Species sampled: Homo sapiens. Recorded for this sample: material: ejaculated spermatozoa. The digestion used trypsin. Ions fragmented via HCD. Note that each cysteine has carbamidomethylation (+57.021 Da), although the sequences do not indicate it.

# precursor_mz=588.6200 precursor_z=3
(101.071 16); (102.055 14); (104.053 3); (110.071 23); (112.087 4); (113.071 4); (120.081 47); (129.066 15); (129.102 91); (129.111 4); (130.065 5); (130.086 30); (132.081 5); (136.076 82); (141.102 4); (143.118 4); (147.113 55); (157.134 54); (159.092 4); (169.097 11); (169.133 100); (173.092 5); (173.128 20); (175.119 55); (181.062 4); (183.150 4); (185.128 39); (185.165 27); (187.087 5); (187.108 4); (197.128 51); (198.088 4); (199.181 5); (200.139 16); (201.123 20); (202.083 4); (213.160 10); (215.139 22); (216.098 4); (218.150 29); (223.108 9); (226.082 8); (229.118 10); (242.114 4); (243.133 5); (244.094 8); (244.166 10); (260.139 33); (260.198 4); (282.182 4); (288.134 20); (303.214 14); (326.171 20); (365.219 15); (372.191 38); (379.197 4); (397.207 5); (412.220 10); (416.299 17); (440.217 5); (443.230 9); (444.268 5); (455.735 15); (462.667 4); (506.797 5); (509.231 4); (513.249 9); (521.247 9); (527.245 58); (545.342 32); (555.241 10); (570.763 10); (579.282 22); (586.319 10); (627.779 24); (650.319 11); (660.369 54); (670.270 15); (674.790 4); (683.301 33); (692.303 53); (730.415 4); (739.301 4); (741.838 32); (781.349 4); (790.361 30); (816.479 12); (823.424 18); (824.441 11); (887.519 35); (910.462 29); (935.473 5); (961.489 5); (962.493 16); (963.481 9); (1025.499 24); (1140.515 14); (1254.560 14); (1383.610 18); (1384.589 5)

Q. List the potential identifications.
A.
#1 IAPVENDN(deam)SYDELKR, probability 99%

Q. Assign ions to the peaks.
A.
y1 175.119
y2 303.214
y3 416.299
y4 545.342
y5 660.369
y6 823.424
y6²⁺ 412.220
y7 910.462
y7²⁺ 455.735
y8 1025.499
y8²⁺ 513.249
y9 1140.515
y9²⁺ 570.763
y10 1254.560
y10²⁺ 627.779
y11 1383.610
y11²⁺ 692.303
y12²⁺ 741.838
y13²⁺ 790.361
y13³⁺ 527.245
b2 185.128
b3 282.182
y3-NH3²⁺ 200.139
y11-H2O²⁺ 683.301
y13-H2O²⁺ 781.349
a2 157.134
internal PVE 326.171
internal APVE 397.207
internal PVEN 440.217
internal PVEND 555.241
internal PVENDN(deam) 670.270
imm(E) 102.055
imm(R-NH3) 112.087
imm(Y) 136.076